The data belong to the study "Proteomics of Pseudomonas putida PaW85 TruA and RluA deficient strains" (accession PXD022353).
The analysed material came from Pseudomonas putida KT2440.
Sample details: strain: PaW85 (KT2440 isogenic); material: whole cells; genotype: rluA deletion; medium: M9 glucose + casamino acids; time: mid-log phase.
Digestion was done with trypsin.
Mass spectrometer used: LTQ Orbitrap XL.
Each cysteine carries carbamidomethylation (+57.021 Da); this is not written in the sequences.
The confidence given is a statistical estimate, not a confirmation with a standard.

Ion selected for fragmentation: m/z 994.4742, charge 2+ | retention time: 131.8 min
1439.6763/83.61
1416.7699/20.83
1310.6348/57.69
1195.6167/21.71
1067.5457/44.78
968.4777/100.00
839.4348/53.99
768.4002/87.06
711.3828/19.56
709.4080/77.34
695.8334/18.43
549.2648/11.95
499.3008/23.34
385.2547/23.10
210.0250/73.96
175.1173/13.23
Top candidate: FTSNVEDQVEAGPDNPLR, 99%
Calculated monoisotopic mass: 1986.9283 Da | Mass error: +2.8 ppm | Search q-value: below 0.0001 | Source protein: DUF1285 domain-containing protein (PP_1971, Q88LG2) | Residues: 113-130 | Order not fixed by the main ion series: F1-V5, P13-D14, P16-L17
Ions assigned:
ion	m/z
y9	968.4777
y7	768.4002
y13	1439.6763
y12	1310.6348
y8	839.4348
y10	1067.5457
y4	499.3008
y3	385.2547
y11	1195.6167
y6	711.3828
y1	175.1173
b5	549.2648